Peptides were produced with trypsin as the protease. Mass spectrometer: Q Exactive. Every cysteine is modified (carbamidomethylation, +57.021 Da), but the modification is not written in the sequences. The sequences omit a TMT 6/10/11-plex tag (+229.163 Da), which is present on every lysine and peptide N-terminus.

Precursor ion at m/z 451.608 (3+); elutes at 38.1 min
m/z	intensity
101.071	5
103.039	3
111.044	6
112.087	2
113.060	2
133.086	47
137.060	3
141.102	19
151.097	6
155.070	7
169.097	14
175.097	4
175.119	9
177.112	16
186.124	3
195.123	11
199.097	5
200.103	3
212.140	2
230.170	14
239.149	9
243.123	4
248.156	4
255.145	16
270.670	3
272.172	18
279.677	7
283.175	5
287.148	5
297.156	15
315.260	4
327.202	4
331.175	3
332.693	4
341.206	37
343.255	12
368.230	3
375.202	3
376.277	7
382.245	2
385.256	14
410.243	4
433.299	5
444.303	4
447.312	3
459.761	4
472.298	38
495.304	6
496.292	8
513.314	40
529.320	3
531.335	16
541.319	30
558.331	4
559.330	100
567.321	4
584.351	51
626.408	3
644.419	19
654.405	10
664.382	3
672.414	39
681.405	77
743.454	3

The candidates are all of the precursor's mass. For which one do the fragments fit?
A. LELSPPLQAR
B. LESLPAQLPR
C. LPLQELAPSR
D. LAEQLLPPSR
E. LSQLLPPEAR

LESLPAQLPR (B).

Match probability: 99%
Fragment assignments:
* 559.330 = b3
* 681.405 = y6
* 584.351 = y5
* 513.314 = y4
* 672.414 = b4
* 472.298 = b2
* 341.206 = y6^2
* 541.319 = b3-H2O
* 141.102 = internal PA-CO
* 644.419 = a4
* 272.172 = y2
* 531.335 = a3
* 255.145 = y2-NH3
* 297.156 = internal PAQ
* 230.170 = tag ion
* 385.256 = y3
* 169.097 = internal PA
* 343.255 = b1
* 654.405 = b4-H2O
* 175.119 = y1
* 496.292 = y4-NH3
* 495.304 = y4-H2O
* 101.071 = immonium Q
* 315.260 = a1
* 567.321 = y5-NH3
* 444.303 = a2
* 332.693 = y6-NH3^2
* 410.243 = internal LPAQ
* 200.103 = internal AQ
* 664.382 = y6-NH3
* 368.230 = y3-NH3
* 112.087 = immonium R-NH3